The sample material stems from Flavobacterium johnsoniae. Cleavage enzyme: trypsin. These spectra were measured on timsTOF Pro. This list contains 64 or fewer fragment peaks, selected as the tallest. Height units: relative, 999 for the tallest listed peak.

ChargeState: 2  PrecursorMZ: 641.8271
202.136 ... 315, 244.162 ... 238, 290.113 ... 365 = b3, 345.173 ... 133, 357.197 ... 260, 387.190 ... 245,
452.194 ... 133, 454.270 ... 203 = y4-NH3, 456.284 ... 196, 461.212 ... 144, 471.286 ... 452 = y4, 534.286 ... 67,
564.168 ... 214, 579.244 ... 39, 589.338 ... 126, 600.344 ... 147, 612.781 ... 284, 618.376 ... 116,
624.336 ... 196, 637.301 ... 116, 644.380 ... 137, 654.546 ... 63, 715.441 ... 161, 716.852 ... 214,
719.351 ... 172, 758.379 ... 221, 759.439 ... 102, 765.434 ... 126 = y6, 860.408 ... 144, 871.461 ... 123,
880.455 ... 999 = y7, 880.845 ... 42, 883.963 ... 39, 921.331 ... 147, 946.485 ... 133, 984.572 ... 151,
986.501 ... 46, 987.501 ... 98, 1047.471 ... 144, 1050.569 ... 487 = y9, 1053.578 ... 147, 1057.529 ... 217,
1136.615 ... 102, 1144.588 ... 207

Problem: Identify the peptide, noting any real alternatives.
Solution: MTGIDFFPNLK
Reliability: confident